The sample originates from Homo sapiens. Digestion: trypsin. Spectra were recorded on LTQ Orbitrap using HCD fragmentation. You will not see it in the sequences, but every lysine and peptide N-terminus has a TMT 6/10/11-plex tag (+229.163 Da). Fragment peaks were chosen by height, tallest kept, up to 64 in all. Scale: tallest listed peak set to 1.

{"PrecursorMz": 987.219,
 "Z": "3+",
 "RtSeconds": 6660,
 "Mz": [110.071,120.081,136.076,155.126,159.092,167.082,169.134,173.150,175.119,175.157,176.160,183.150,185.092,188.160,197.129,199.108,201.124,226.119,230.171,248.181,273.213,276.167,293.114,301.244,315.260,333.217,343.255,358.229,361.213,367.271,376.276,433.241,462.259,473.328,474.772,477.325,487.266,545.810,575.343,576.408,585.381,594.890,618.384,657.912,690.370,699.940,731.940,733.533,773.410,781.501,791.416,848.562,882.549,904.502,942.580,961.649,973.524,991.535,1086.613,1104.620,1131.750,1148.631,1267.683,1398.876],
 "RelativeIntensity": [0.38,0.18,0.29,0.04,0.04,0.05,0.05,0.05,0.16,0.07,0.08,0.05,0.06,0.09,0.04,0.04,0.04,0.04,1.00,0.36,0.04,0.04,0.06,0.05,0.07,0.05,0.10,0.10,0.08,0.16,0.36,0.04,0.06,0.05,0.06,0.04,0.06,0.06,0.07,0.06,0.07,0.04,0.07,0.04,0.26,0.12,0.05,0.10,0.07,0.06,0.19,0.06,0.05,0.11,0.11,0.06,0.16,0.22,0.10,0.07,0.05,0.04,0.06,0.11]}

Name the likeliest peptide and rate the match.
MTLDTLSIYETPSM[+15.9949]GLLDKK
Conf.: near certain
Other possibilities: none close

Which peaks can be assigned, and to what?
Y immonium at 136.08, tag ion at 230.17, a1 at 333.22, b1 at 361.21, y2(2+) at 367.27, y1 at 376.28, b2 at 462.26, b3 at 575.34, b4 at 690.37, y9-CH4SO(2+) at 699.94, y9(2+) at 731.94, y2 at 733.53, b5-H2O at 773.41, b5 at 791.42, y3 at 848.56, b6 at 904.50, y4 at 961.65, b7-H2O at 973.52, b7 at 991.54, b8-H2O at 1086.61, b8 at 1104.62, y6 at 1131.75, b9 at 1267.68, y9-CH4SO at 1398.88